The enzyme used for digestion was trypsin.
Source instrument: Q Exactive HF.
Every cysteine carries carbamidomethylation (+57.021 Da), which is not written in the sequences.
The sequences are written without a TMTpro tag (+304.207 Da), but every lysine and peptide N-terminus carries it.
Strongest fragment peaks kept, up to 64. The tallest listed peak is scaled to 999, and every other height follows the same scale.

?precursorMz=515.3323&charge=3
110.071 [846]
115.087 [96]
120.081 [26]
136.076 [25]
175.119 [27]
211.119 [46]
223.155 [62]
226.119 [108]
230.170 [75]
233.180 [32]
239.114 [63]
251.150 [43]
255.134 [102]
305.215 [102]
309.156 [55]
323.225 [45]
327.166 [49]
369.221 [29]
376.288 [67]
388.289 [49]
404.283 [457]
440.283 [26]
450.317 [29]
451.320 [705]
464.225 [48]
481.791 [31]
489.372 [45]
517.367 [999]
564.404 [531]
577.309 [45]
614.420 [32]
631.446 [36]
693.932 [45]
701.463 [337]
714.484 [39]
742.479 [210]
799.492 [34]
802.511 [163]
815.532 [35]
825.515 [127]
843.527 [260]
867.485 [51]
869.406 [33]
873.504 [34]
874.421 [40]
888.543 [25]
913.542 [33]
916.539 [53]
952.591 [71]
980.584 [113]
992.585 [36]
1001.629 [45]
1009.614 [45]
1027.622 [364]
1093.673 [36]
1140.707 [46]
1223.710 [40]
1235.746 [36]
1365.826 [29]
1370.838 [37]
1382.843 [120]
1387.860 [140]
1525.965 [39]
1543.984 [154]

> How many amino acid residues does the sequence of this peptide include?
8 residues.

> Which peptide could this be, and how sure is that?
  VIPQTHIK (confidence 0.99)

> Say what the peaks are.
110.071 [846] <immonium H>
115.087 [96] <?>
120.081 [26] <?>
136.076 [25] <?>
175.119 [27] <?>
211.119 [46] <int TH-CO>
223.155 [62] <int HI-CO>
226.119 [108] <int PQ>
230.170 [75] <?>
233.180 [32] <?>
239.114 [63] <int TH>
251.150 [43] <int HI>
255.134 [102] <?>
305.215 [102] <whole tag>
309.156 [55] <int PQT-H2O>
323.225 [45] <?>
327.166 [49] <int PQT>
369.221 [29] <?>
376.288 [67] <a(1)>
388.289 [49] <?>
404.283 [457] <b(1)>
440.283 [26] <?>
450.317 [29] <?>
451.320 [705] <y(1)>
464.225 [48] <int PQTH>
481.791 [31] <b(6)-H2O++>
489.372 [45] <a(2)>
517.367 [999] <b(2)>
564.404 [531] <y(2)>
577.309 [45] <int PQTHI>
614.420 [32] <b(3)>
631.446 [36] <?>
693.932 [45] <?>
701.463 [337] <y(3)>
714.484 [39] <a(4)>
742.479 [210] <b(4)>
799.492 [34] <?>
802.511 [163] <y(4)>
815.532 [35] <a(5)>
825.515 [127] <b(5)-H2O>
843.527 [260] <b(5)>
867.485 [51] <?>
869.406 [33] <?>
873.504 [34] <?>
874.421 [40] <?>
888.543 [25] <?>
913.542 [33] <y(5)-NH3>
916.539 [53] <?>
952.591 [71] <a(6)>
980.584 [113] <b(6)>
992.585 [36] <?>
1001.629 [45] <?>
1009.614 [45] <y(6)-H2O>
1027.622 [364] <y(6)>
1093.673 [36] <b(7)>
1140.707 [46] <y(7)>
1223.710 [40] <?>
1235.746 [36] <?>
1365.826 [29] <?>
1370.838 [37] <?>
1382.843 [120] <?>
1387.860 [140] <?>
1525.965 [39] <?>
1543.984 [154] <parent>

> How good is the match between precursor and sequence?
Referenced to the computed m/z of 515.3320, the error is +0.5 ppm.